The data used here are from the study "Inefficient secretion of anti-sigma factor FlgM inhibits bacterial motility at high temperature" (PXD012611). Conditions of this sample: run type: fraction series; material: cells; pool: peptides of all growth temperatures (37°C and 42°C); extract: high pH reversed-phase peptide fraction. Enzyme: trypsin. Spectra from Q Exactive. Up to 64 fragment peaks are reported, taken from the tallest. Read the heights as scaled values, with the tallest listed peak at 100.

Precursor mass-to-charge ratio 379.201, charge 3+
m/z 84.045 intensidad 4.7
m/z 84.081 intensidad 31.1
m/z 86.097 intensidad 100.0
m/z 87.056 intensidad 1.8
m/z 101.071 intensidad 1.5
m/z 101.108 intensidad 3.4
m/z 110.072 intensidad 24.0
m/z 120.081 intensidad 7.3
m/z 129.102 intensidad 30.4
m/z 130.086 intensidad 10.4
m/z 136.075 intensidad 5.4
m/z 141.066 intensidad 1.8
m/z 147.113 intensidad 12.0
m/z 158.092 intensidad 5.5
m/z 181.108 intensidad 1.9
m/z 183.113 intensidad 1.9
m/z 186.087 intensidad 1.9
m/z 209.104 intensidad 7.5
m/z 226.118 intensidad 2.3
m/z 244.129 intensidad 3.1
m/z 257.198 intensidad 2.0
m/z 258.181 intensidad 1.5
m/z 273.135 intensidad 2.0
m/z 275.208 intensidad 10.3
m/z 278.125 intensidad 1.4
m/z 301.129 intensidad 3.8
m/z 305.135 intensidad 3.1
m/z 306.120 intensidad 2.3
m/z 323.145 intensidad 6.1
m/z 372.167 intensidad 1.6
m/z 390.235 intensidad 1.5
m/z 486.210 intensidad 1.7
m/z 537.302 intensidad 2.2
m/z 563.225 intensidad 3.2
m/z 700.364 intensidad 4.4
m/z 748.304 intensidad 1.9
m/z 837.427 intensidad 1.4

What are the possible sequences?
1. INAHYFDKK | almost certain

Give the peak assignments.
  84.08 imm(K-17)
  86.10 imm(L/I)
  87.06 imm(N)
  101.11 imm(K)
  110.07 imm(H)
  120.08 imm(F)
  129.10 y1-18
  130.09 y1-17
  136.08 imm(Y)
  147.11 y1
  158.09 int. NA-28
  181.11 int. AH-28
  186.09 int. NA
  209.10 int. AH
  244.13 int. DK
  257.20 y2-18
  258.18 y2-17
  273.14 int. HY-28
  275.21 y2
  301.13 int. HY
  323.15 int. NAH
  372.17 int. AHY
  390.24 y3
  486.21 int. NAHY
  537.30 y4
  563.23 int. HYFD
  700.36 y5
  837.43 y6

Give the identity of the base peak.
The ion at m/z 86.097 is imm(L/I), corresponding to the immonium ion of leucine or isoleucine.

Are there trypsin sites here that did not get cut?
1, C-terminal to K8.